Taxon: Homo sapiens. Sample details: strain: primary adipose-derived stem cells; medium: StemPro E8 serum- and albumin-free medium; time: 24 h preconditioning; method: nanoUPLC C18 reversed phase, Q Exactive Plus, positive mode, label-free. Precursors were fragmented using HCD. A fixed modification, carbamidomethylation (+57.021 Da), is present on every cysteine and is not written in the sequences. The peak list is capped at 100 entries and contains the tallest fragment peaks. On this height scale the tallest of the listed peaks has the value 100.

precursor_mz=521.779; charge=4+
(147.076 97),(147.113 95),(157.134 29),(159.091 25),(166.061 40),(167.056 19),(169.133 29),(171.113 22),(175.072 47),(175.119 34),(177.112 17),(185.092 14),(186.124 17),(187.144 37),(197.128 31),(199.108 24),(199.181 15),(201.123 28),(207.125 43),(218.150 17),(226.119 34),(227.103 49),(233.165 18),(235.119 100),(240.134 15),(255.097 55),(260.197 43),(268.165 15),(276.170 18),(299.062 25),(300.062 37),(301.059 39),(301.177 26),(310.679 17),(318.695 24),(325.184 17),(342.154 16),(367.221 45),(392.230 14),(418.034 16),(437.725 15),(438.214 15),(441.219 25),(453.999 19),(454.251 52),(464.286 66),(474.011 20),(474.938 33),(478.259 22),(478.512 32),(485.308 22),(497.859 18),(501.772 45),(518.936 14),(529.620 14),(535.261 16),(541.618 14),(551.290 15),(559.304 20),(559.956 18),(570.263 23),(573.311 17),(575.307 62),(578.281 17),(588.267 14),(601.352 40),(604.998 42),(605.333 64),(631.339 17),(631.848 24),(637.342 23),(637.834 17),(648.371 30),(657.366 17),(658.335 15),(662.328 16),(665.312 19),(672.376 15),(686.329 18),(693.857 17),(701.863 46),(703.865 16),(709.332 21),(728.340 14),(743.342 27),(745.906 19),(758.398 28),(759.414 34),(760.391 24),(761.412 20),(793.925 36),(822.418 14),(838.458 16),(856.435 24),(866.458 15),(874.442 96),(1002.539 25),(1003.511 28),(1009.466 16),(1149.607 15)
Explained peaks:
mz,ion
147.08,a2
147.11,y1
175.07,b2
201.12,y5^3
260.20,y2
301.18,y5^2
342.15,int. HGF
437.73,y8^2
438.21,int. HGKD
454.00,y16^4
464.29,y4
478.26,y17^4
478.51,y17^4 M+1
501.77,y9^2
535.26,int. PHGKD
559.96,b16^3
575.31,y10^2
601.35,y5
605.00,y16^3
605.33,y16^3 M+1
631.85,y11^2
637.34,y17^3
672.38,y6
709.33,b7
745.91,y13^2
759.41,y7
822.42,b8
838.46,y15^2
856.44,y8-H2O
874.44,y8
1002.54,y9
1149.61,y10
First choice: SSPHGKDLLFKDSAHGFLK
Probability: 99%
Modified residues: none
Elemental formula: C95H146N26O27
Calculated monoisotopic mass: 2083.0851 Da
Intensity explained: 40%
Protein match: Serotransferrin (TF, P02787)
Position in protein: 305-323
Species: Homo sapiens
Observed mass: 2083.087 Da